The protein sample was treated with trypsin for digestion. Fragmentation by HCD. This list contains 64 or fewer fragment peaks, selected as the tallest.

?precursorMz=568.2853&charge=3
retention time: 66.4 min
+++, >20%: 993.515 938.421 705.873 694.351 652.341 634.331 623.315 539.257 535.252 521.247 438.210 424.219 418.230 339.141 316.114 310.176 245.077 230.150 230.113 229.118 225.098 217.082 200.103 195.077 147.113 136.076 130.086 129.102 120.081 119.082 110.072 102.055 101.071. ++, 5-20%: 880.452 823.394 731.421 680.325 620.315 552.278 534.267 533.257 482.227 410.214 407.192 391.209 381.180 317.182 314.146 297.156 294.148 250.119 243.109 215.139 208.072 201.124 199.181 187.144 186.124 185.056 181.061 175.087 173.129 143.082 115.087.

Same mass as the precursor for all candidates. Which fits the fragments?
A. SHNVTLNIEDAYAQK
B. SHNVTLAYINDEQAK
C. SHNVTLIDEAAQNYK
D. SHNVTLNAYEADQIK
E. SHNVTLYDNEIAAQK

The answer is C, SHNVTLIDEAAQNYK.

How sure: high
Peak identities: 101.071 Q immonium | 102.055 E immonium | 110.072 H immonium | 115.087 int. AA-CO | 129.102 y1-H2O | 130.086 y1-NH3 | 136.076 Y immonium | 143.082 int. AA | 147.113 y1 | 173.129 int. VT-CO | 187.144 int. TL-CO | 200.103 int. AQ | 201.124 int. VT | 215.139 int. TL | 217.082 int. DE-CO | 225.098 b2 | 229.118 int. ID | 243.109 int. QN | 245.077 int. DE | 310.176 y2 | 314.146 int. AQN | 316.114 int. DEA | 339.141 b3 | 407.192 y3-NH3 | 410.214 a4 | 424.219 y3 | 438.210 b4 | 521.247 b5-H2O | 534.267 y4-H2O | 535.252 y4-NH3 | 539.257 b5 | 552.278 y4 | 623.315 y5 | 634.331 b6-H2O | 652.341 b6 | 694.351 y6 | 823.394 y7 | 880.452 b8 | 938.421 y8